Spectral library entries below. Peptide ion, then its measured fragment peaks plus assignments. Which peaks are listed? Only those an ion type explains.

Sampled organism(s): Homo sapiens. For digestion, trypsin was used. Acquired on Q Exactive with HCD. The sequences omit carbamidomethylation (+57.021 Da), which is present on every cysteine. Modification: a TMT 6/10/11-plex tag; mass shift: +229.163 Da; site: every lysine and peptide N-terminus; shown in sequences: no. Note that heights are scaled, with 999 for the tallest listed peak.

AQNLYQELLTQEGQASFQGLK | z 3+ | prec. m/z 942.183
101.071	167	imm(Q)
102.055	52	imm(E)
120.081	128	imm(F)
136.076	362	imm(Y)
186.088	134	int GQ
197.129	51	int LT-H2O
212.103	60	int TQ-H2O
215.139	90	int LT
230.114	229	int TQ
230.171	374	intact tag
240.098	85	int QE-H2O
243.135	31	int EL
257.124	30	int GQA
258.109	352	int QE
273.212	32	a1
276.135	33	int FQ
292.130	152	int YQ
297.120	105	int QEG-H2O
301.208	79	b1
315.130	87	int QEG
359.156	89	int TQE
371.196	38	int QEL
376.276	677	y1
416.179	28	int TQEG
421.172	96	int YQE
429.266	138	b2
489.361	196	y2
515.315	49	a3
543.310	439	b3
546.382	777	y3
628.399	163	a4
656.394	999	b4
674.441	358	y4
791.464	82	a5
818.457	39	y13^2+
819.458	788	b5
821.507	326	y5
908.542	529	y6
919.522	55	a6
947.517	387	b6
961.570	31	y7-H2O
962.557	29	y7-NH3
979.580	324	y7
1048.563	99	a7
1059.535	43	b7-NH3
1076.560	870	b7
1090.617	37	y8-NH3
1107.638	57	y8
1147.641	45	y9-NH3
1161.650	56	a8
1164.661	276	y9
1172.620	40	b8-NH3
1189.645	470	b8
1274.735	27	a9
1293.703	116	y10
1302.729	218	b9
1385.766	51	b10-H2O
1403.774	80	b10
1421.772	46	y11
1522.816	41	y12
1523.809	44	y12 M+1
Posterior probability: 99%

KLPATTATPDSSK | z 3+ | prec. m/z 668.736
169.096	52	int PA
185.090	76	int PD-CO
213.087	119	int PD
230.170	884	intact tag
294.218	161	b1^2+
300.118	29	int PDS
350.759	201	b2^2+
376.276	238	y1
381.714	174	y5^2+
434.806	250	b4^2+
463.310	252	y2
476.318	65	b5-H2O^2+
485.329	308	b5^2+
526.848	196	b6-H2O^2+
535.853	519	b6^2+
550.340	592	y3
562.365	141	b7-H2O^2+
562.859	82	b7-NH3^2+
571.371	463	b7^2+
587.427	257	b1
613.380	53	b8-NH3^2+
621.895	230	b8^2+
665.367	335	y4
700.515	213	b2
762.419	999	y5
863.466	146	y6
Posterior probability: 99%